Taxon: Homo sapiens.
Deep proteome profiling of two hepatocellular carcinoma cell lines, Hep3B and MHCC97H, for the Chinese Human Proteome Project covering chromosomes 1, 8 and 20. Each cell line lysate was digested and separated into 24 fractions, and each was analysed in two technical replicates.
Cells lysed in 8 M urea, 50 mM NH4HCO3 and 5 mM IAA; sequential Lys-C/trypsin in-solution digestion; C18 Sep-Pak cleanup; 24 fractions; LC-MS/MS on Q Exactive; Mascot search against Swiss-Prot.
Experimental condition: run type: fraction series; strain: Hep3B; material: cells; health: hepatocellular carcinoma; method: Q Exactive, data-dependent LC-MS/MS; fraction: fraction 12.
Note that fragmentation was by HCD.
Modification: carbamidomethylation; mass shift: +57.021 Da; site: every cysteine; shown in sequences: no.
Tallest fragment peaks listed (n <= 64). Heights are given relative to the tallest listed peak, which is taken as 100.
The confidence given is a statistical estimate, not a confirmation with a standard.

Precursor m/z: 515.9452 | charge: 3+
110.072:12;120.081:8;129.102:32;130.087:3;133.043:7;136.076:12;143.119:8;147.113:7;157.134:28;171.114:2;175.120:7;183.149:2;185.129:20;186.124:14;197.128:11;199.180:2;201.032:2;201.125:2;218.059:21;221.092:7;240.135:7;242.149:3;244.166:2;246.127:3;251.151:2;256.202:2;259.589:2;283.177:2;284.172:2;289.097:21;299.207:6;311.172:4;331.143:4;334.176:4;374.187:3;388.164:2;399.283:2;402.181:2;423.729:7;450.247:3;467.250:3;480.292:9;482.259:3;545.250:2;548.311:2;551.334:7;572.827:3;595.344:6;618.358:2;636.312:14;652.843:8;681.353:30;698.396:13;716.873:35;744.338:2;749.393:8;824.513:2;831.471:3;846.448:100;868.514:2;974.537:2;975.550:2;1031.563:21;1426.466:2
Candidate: IAGCIGKPLGEQFR
Probability: 0.99
Monoisotopic mass: 1544.8133 Da | Error: +0.3 ppm | Backbone bonds with an ion: 11 of 13 | Source protein: Exportin-5 (XPO5, Q9HAV4) | Location: 1154-1167 | Neutral mass: 1544.814 Da | Residues whose order the peaks leave open: G10-E11, Q12-F13
Fragment ions:
  175.120 y1
  450.247 y3
  636.312 y5
  749.393 y6
  846.448 y7
  423.729 y7²⁺
  974.537 y8
  1031.563 y9
  572.827 y10²⁺
  652.843 y11²⁺
  681.353 y12²⁺
  716.873 y13²⁺
  185.129 b2
  242.149 b3
  402.181 b4
  157.134 a2
  374.187 a4
  143.119 IG-CO internal
  171.114 IG internal
  186.124 GK internal
  218.059 GC internal
  283.177 GKP internal
  289.097 AGC internal
  299.207 IGK internal
  331.143 GCI internal
  388.164 GCIG internal
  120.081 imm(F)
  133.043 imm(C(cam))
Likely interfering peptide: YGLFAPVHK (2+, m/z 516.29): y1 147.113, b2 221.092, y2 284.172, b3 334.176, y4 480.292, y5 551.334, y6 698.396